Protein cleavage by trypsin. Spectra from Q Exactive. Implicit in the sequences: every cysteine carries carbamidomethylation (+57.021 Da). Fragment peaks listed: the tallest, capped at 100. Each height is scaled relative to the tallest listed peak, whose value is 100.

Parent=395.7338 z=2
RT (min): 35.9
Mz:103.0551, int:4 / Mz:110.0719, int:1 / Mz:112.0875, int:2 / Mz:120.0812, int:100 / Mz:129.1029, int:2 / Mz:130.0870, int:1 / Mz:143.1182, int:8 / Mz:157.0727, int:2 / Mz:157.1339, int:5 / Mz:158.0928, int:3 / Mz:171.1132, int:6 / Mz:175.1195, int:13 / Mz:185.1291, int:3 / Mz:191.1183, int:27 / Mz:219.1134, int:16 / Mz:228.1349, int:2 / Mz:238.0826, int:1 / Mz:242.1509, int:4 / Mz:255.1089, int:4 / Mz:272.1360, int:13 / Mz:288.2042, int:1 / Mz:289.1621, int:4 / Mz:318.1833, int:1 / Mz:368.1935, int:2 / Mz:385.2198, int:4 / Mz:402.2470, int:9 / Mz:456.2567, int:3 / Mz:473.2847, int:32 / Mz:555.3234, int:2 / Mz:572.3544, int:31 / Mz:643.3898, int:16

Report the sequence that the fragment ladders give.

For precursor m/z 395.7338 and charge 2+: neutral mass 789.453 Da.

y ladder, read from the C-terminal end, beginning with water plus a proton (19.018):
y1 175.1195: +156.1017 = R
y2 289.1621: +114.0426 = N
y3 402.2470: +113.0849 = L/I
y4 473.2847: +71.0377 = A
y5 572.3544: +99.0697 = V
y6 643.3898: +71.0354 = A
From the final y ion to the whole peptide (MH+): 147.07 = F

The b series goes from the N-terminus, and its starting value is a proton (1.007):
b2 219.1134: +218.1061 = a gap that could be A + F
b3 318.1833: +99.0699 = V

Result: FAVAINR, 789.450 Da (calculated). Telling L from I takes more than these masses.

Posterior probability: 0.99
Interpreted peaks: 112.0875 imm(R-NH3); 120.0812 imm(F); 143.1182 internal AV-CO; 157.1339 internal AI-CO; 158.0928 y1-NH3; 171.1132 internal AV; 175.1195 y1; 185.1291 internal AI; 191.1183 a2; 219.1134 b2; 228.1349 internal IN; 242.1509 internal AVA; 272.1360 y2-NH3; 289.1621 y2; 318.1833 b3; 385.2198 y3-NH3; 402.2470 y3; 456.2567 y4-NH3; 473.2847 y4; 555.3234 y5-NH3; 572.3544 y5; 643.3898 y6